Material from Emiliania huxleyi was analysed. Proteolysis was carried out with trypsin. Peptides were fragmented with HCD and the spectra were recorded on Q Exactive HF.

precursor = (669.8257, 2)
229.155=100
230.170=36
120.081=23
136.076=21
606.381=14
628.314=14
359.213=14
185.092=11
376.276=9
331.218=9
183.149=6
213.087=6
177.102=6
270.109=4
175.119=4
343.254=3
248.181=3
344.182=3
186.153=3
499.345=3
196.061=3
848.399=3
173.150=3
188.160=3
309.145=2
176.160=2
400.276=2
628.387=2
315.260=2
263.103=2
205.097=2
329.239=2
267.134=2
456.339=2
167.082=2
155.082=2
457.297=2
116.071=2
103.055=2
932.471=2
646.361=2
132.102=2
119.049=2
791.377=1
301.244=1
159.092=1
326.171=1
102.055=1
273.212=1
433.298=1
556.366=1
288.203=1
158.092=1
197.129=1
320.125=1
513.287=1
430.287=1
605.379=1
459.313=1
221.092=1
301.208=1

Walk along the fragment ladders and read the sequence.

Precursor neutral mass is 1337.637 Da (m/z 669.8257, charge state 2+).

y series read C-terminus first; origin at water plus a proton (19.018):
y1 132.102: +113.084 = L/I
y2 229.155: +97.053 = P
y3 344.182: +115.027 = D
From the end of the y ladder to the whole peptide (MH+): 994.46 = unidentified residues

b series, N-terminal end first, starting from the mass of a proton (1.007):
b1 359.213: +358.206 = E with the terminal +229.16
b3 513.287: +154.074 = tentatively G + P, order unknown
b4 628.314: +115.027 = D
b5 791.377: +163.063 = Y
b6 848.399: +57.022 = G

From b 848.399, y 344.182 and the neutral mass: 147.07 = F

That gives (+229.16)-E[154.074 Da]DYGFDPL; these steps do not settle the rest. I and L are not distinguished.

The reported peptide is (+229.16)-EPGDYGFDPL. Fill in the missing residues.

PG weighs 154.074, for the gap of 154.074.
Calculated mass 1337.634 Da; observed 1337.637 Da.

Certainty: 99%
Annotated peaks:
- y1+, 132.10
- y2+, 229.16
- y3+, 344.18
- b1+, 359.21
- b3+, 513.29
- b4+, 628.31
- b5+, 791.38
- b6+, 848.40
- y3-H2O+, 326.17
- a1+, 331.22
- int. PG, 155.08
- int. GF-CO, 177.10
- int. DP-CO, 185.09
- int. GF, 205.10
- int. DP, 213.09
- int. YG, 221.09
- int. FD, 263.10
- int. PGD, 270.11
- int. GFD, 320.13
- imm. E, 102.06
- imm. F, 120.08
- imm. Y, 136.08
- cleaved tag, 230.17